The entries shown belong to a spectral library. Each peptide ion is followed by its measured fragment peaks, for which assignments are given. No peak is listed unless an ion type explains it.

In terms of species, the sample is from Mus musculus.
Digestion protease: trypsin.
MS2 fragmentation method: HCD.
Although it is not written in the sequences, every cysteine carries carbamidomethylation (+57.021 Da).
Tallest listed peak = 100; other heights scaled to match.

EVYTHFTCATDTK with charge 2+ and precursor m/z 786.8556
```text
110.071   44 = immonium H
120.081   21 = immonium F
129.102   95 = y1-H2O
130.086   18 = y1-NH3
136.075   59 = immonium Y
147.113   64 = y1
201.123   58 = a2
229.118   39 = b2
230.149   25 = y2-H2O
248.160   97 = y2
363.186   18 = y3
540.741   52 = y9++
591.265   35 = y10++
612.279   25 = b5-H2O
630.287   20 = b5
672.799   45 = y11++
695.310   19 = y6
759.353   27 = b6-H2O
777.349   43 = b6
777.845   100 = precursor-H2O++
796.351   47 = y7
943.419   80 = y8
1080.476   52 = y9
1181.518   28 = y10
1307.523   17 = b11-H2O
1325.540   33 = b11
```
Conf.: 0.99

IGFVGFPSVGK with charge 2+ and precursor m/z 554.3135
```text
84.081   11 = immonium K-NH3
86.097   71 = immonium L/I
120.081   100 = immonium F
129.102   17 = y1-H2O
130.086   7 = y1-NH3
143.117   7 = a2
147.112   14 = y1
171.112   19 = b2
177.102   6 = GF-CO internal
185.091   4 = PS internal
204.134   10 = y2
205.096   5 = GF internal
219.149   23 = FV-CO internal
247.143   6 = FV internal
303.202   8 = y3
304.166   6 = GFV internal
318.180   29 = b3
361.186   4 = GFVG internal
469.278   5 = y5-H2O
487.286   51 = y5
634.353   10 = y6
691.376   52 = y7
790.446   18 = y8
994.533   16 = y10
```
Conf.: 0.99

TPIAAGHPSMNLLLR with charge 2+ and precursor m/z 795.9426
```text
110.073   11 = immonium H
171.113   10 = a2
175.119   13 = y1
183.150   6 = PI-CO internal
195.089   4 = GH internal
199.108   12 = b2
211.144   5 = PI internal
235.121   2 = HP internal
266.125   4 = AGH internal
282.181   6 = PIA internal
288.202   2 = y2
294.181   7 = b3-H2O
312.192   13 = b3
337.161   6 = AAGH internal
353.219   5 = PIAA internal
355.235   3 = a4
365.219   4 = b4-H2O
383.229   18 = b4
401.292   2 = y3
426.271   3 = a5
436.256   5 = b5-H2O
454.266   9 = b5
472.276   3 = y8++
493.278   8 = b6-H2O
511.289   8 = b6
531.797   4 = y9-H2O++
540.805   7 = y9++
547.301   4 = PIAAGH internal
569.310   3 = y10++
604.833   7 = y11++
620.352   22 = a7
630.336   11 = b7-H2O
648.347   17 = b7
696.892   7 = y13++
745.420   17 = y14++
846.487   5 = y7
943.540   100 = y8
1080.599   15 = y9
1137.621   29 = y10
1208.657   22 = y11
1279.697   19 = y12
1392.775   7 = y13
```
Conf.: 0.99